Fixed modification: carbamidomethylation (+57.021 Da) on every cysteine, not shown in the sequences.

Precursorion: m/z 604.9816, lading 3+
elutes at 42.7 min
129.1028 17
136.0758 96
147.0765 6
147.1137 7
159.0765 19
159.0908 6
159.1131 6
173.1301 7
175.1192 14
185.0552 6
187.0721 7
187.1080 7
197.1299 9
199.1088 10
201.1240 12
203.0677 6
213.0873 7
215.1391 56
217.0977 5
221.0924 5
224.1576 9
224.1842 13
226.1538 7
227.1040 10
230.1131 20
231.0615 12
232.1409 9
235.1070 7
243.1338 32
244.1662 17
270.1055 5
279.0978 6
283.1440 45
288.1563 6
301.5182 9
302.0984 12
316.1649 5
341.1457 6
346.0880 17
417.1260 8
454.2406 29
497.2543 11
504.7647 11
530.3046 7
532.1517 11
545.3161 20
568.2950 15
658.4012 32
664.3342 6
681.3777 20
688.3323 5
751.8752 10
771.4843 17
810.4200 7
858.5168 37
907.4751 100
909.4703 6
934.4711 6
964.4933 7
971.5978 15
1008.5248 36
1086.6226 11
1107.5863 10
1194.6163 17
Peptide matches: {"LETGAFSVTPELAQHGR": "99%"}
Modifications: none; Molecular formula: C79H125N23O26; Calculated monoisotopic mass: 1811.9166 Da; Share of listed intensity explained: 40%; Backbone bonds with an ion: 11 of 16; Measured neutral mass: 1811.923 Da
Marked peaks:
* 907.48 = y8
* 215.14 = a2
* 1008.52 = y9
* 243.13 = b2
* 454.24 = y8++
* 681.38 = y6
* 230.11 = internal TGA
* 1194.62 = y11
* 568.30 = y5
* 175.12 = y1
* 497.25 = y4
* 504.76 = y9++
* 1107.59 = y10
* 232.14 = y2
* 810.42 = y7
* 288.16 = internal SVT
* 688.33 = b7-H2O

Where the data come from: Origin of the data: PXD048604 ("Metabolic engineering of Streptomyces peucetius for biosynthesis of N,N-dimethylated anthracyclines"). Taxon: Streptomyces peucetius subsp. caesius. Digest: trypsin. Mass spectrometer: Q Exactive HF. Fragmentation method: HCD.